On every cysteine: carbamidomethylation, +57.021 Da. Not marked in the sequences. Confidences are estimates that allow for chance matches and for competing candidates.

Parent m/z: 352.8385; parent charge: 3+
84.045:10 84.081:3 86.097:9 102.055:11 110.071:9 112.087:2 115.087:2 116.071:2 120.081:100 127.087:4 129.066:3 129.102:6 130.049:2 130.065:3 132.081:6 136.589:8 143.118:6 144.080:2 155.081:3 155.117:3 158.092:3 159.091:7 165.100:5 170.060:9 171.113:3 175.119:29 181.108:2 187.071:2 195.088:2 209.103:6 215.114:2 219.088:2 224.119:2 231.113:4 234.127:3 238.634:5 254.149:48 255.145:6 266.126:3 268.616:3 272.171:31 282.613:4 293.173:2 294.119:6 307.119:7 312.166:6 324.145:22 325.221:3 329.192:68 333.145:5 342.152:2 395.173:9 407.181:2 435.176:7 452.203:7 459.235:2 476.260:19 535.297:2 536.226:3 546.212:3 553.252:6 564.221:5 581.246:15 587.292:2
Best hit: WHAGEFGPR
Certainty: secure, 99%
Mods: none
Monoisotopic mass: 1055.4937 Da
Error: -0.0 ppm
Matched intensity: 69%
Bond coverage: 6 of 8
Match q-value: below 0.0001
Protein: DUF3027 domain-containing protein (RAM_43555, A0A9R0P6D2)
Protein's organism: Amycolatopsis mediterranei
Measured neutral mass: 1055.494 Da
Peak identities: 84.045 E-H2O immonium, 102.055 E immonium, 110.071 H immonium, 112.087 R-NH3 immonium, 120.081 F immonium, 127.087 GP-CO internal, 129.066 AG internal, 136.589 y2++, 155.081 GP internal, 158.092 y1-NH3, 159.091 W immonium, 165.100 y3++, 175.119 y1, 181.108 HA-CO internal, 187.071 GE internal, 209.103 HA internal, 238.634 y4++, 255.145 y2-NH3, 266.126 HAG internal, 272.171 y2, 312.166 y3-NH3, 324.145 b2, 329.192 y3, 452.203 b4, 459.235 y4-NH3, 476.260 y4, 553.252 a5, 581.246 b5, 587.292 y5-H2O

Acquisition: Organism(s): Amycolatopsis mediterranei S699. Recorded for this sample: material: cells. Proteins were subjected to digestion with trypsin. Mass spectrometer used: Q Exactive.